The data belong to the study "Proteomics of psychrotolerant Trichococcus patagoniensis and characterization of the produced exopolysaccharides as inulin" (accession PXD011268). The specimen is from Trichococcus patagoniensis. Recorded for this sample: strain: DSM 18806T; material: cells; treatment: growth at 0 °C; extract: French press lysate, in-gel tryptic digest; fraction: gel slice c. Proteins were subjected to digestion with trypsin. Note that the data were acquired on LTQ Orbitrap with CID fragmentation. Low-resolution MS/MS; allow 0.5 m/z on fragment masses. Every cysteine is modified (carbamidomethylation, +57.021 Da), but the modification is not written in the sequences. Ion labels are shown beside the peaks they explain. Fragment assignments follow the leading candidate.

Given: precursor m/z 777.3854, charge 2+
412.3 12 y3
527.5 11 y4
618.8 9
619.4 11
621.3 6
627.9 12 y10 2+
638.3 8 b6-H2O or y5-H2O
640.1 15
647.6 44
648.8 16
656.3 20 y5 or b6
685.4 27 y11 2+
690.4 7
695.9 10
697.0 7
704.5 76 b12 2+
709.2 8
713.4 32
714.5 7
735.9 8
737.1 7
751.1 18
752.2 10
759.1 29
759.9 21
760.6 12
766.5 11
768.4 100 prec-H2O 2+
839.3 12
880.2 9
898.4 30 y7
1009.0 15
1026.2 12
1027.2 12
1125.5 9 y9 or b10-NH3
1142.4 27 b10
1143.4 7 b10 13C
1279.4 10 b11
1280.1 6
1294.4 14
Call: LADEVQNKEDHQK
Probability: 0.99
Mods: none
Molecular formula: C64H104N20O25
Calculated monoisotopic mass: 1552.7481 Da
Intensity explained: 49%
Bond coverage: 7 of 12
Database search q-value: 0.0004
From protein: Aspartokinase (C8U37_105124, A0A2T5IN30)
Location: 55-67
Precursor neutral mass: 1552.756 Da